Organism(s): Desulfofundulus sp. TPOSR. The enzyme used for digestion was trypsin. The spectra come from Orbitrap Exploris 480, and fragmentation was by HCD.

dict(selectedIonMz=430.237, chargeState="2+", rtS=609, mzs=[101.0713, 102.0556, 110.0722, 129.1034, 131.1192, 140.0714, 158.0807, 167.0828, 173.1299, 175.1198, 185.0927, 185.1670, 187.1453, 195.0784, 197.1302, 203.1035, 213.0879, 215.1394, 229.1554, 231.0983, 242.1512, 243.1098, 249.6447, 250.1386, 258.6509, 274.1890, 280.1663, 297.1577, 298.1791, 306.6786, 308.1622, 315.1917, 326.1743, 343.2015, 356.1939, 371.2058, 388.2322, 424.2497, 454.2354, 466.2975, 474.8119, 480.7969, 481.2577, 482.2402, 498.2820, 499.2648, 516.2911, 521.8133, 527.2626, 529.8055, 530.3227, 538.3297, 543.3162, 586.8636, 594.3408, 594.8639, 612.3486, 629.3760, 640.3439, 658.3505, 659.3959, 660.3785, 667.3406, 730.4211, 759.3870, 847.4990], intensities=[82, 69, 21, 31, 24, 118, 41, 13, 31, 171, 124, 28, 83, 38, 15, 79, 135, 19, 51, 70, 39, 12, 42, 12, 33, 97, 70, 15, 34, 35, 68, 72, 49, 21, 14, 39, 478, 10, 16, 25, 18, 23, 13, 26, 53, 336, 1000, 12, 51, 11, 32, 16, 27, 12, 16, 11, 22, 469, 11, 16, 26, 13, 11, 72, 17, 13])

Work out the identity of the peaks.
175.1198 → y1 +R
274.1890 → y2 +V
388.2322 → y3 +N
516.2911 → y4 +Q
258.6509 → y4++
629.3760 → y5 +I
315.1917 → y5++
730.4211 → y6 +T
231.0983 → b2 +ET
371.2058 → y3-NH3
498.2820 → y4-H2O
499.2648 → y4-NH3
250.1386 → y4-NH3++
612.3486 → y5-NH3
306.6786 → y5-NH3++
213.0879 → b2-H2O
326.1743 → b3-H2O
454.2354 → b4-H2O
667.3406 → b6-H2O
102.0556 → a1
203.1035 → a2
187.1453 → int TI-CO
197.1302 → int TI-H2O
215.1394 → int TI
242.1512 → int IQ
243.1098 → int QN
343.2015 → int TIQ
356.1939 → int IQN
101.0713 → immonium Q

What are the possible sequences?
ETIQNVR
ID confidence: 99%
Competing matches: none close

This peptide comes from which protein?
Stage IV sporulation protein A (spoIVA, A0A6N7INS4, Desulfofundulus thermobenzoicus), residues 268 to 274; it is shared, with other genes numbering 1.